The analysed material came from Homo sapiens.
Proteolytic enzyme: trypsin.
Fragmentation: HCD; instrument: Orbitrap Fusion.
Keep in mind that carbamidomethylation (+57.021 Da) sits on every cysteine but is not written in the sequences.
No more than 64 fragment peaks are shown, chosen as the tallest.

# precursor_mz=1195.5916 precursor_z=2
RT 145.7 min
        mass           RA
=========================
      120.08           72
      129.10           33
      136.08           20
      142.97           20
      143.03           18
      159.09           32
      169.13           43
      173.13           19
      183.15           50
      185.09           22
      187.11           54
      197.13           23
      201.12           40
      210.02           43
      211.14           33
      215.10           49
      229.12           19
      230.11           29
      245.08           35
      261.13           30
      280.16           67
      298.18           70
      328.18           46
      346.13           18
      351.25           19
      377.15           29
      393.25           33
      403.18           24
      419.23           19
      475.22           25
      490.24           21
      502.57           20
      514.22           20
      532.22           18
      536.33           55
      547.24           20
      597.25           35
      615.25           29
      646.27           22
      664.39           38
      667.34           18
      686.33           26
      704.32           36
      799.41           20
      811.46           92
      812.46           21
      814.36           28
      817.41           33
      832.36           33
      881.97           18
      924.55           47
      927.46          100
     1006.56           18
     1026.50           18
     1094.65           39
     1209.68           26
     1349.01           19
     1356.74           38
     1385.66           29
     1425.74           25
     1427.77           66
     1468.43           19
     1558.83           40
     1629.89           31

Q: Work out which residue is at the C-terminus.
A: Lysine, i.e. K.

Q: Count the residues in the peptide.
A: 22 residues long.

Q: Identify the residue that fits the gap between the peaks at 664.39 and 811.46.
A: The step is 147.07; phenylalanine (F) has residue mass 147.07 and matches it.

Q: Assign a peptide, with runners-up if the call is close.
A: SVDETTQAMAFDGIIFQGQSLK[Label:2H(4)] (0.98)

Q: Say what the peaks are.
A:
351.25: y3
536.33: y5
664.39: y6
811.46: y7
924.55: y8
1094.65: y10
1209.68: y11
1356.74: y12
1427.77: y13
1558.83: y14
187.11: b2
532.22: b5
832.36: b8
514.22: b5-H2O
615.25: b6-H2O
814.36: b8-H2O
346.13: int. DET
120.08: Imm-F

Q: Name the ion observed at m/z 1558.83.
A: m/z 1558.83 = y14; the last 14 residues (MAFDGIIFQGQSLK), charge 1+.

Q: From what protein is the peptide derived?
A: Splicing factor U2AF 65 kDa subunit (U2AF2, P26368), residues 204 to 225.

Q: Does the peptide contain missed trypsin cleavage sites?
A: Missed cleavages: none.